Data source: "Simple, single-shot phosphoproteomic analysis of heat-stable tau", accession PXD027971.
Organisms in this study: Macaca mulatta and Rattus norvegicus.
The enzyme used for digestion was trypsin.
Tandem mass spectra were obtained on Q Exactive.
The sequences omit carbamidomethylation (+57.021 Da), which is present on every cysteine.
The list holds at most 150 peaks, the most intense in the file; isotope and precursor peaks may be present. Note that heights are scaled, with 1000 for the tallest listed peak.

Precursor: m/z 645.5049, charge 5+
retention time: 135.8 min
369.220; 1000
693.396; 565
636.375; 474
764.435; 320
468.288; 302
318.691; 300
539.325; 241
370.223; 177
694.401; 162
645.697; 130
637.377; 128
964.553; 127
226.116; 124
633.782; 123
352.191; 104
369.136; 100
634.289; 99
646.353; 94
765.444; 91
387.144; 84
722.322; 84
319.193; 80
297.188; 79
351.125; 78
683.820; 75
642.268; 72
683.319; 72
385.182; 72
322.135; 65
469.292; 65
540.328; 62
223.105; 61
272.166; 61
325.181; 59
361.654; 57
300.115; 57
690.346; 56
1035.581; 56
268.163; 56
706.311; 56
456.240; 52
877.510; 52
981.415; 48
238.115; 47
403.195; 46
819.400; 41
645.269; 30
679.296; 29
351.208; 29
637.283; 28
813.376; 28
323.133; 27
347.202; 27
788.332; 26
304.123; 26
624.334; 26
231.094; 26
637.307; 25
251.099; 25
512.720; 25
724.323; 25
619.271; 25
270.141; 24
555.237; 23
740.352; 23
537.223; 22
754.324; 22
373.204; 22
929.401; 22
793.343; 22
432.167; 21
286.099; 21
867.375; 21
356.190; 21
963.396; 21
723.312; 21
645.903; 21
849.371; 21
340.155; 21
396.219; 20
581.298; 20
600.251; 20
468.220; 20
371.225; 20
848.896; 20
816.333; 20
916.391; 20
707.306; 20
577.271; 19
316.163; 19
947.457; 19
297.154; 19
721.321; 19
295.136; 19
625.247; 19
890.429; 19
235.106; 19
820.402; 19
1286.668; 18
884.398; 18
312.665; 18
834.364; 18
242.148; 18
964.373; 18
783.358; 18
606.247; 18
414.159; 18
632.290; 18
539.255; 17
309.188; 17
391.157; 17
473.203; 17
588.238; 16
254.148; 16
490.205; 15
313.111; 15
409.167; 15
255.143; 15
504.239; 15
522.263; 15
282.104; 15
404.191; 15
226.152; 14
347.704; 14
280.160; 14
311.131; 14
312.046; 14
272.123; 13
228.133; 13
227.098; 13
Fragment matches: 223.105 int SY-CO; 226.116 int PQ; 228.133 int NL; 231.094 b2; 235.106 int FS; 242.148 int LQ; 251.099 int SY; 255.143 y2-NH3; 268.163 int PAV; 270.141 int TPA; 272.123 int SSP; 272.166 y2; 297.154 int AGPA; 300.115 b3-H2O; 304.123 int SYA-H2O; 316.163 int PAF; 318.691 y6^2; 319.193 y6^2 iso1; 322.135 int SYA; 325.181 int GPAV; 340.155 int PQN; 347.202 y7^2; 347.704 y7^2 iso1; 351.208 y3-H2O; 352.191 y3-NH3; 356.190 int QNL; 369.220 y3; 370.223 y3 iso1; 371.225 y3 iso2; 387.144 b4-H2O; 403.195 int PAFS; 409.167 int SYAS; 432.167 int QSDT; 468.288 y4; 469.292 y4 iso1; 539.325 y5; 540.328 y5 iso1; 555.237 b6-H2O; 581.298 int PQNLQ; 636.375 y6; 637.377 y6 iso1; 642.268 b7-H3PO4; 693.396 y7; 694.401 y7 iso1; 764.435 y8; 765.444 y8 iso1; 867.375 b9-H3PO4; 877.510 y9; 964.553 y10; 981.415 b10-H3PO4; 1035.581 y11
Rank 1: ETSSPAS[Phospho]PQNLQSDTPAFSYASLAGPAVPPR
Posterior probability: 0.25
Next best: ETSSPASPQNLQSDTPAFSY[Phospho]ASLAGPAVPPR (0.25); ETSS[Phospho]PASPQNLQSDTPAFSYASLAGPAVPPR (0.15); ETSSPASPQNLQSDT[Phospho]PAFSYASLAGPAVPPR (0.05)
Measured neutral mass: 3222.488 Da